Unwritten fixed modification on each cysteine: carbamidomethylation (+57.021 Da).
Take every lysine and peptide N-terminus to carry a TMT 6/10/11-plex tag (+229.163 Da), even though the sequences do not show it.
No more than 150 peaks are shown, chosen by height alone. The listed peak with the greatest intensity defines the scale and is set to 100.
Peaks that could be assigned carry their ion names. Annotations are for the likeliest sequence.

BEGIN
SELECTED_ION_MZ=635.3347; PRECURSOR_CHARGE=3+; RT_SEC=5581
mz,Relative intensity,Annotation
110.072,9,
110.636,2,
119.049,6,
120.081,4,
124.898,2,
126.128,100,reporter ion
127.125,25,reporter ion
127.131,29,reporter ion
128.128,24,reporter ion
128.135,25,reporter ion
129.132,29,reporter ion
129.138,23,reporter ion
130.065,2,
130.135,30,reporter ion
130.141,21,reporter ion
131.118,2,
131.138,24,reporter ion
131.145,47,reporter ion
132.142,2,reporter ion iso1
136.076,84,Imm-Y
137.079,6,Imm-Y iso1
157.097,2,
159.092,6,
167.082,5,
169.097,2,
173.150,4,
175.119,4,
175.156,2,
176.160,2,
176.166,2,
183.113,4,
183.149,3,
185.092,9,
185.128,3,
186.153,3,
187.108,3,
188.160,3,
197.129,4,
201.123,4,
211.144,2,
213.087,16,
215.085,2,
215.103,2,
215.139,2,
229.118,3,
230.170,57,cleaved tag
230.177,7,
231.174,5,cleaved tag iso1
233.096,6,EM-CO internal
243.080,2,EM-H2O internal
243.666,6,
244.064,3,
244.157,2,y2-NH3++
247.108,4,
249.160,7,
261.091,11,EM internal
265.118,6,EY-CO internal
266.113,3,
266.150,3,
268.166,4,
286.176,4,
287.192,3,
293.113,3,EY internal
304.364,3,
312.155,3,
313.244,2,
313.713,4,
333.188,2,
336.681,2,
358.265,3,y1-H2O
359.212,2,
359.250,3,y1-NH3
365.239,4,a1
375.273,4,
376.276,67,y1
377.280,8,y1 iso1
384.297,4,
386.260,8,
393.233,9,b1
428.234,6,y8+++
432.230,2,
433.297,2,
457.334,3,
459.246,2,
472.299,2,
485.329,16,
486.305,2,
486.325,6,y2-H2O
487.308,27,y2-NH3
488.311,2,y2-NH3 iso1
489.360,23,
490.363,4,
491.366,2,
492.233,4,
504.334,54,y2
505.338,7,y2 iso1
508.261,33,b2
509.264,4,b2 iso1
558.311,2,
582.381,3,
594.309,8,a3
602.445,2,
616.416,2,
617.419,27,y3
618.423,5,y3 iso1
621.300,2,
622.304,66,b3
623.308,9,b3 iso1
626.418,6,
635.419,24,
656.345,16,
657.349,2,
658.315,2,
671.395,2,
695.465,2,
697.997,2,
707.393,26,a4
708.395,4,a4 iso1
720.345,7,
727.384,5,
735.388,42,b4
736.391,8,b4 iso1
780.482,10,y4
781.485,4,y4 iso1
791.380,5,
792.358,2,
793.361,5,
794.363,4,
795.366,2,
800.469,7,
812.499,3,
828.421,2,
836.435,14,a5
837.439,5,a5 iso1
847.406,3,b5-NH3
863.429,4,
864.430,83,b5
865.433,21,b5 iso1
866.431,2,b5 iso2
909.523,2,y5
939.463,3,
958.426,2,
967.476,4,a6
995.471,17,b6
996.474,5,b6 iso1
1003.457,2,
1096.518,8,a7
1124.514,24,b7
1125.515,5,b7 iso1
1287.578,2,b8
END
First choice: YDNLEMEYLQK
Confidence in the match: confident, 99%
Chemical formula: C80[13C]8H136N16[15N]2O26S
Calculated monoisotopic mass: 1902.9803 Da
Error: +1.0 ppm
Matched intensity: 76%
Precursor neutral mass: 1902.982 Da
Order not shown by the fragments: none

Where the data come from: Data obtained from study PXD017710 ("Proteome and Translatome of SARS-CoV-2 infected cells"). The sample originates from Homo sapiens. The sample: run type: fraction series; material: cells; fraction: 3. Proteins were cut into peptides with trypsin. The spectra come from Q Exactive HF, and fragmentation was by HCD.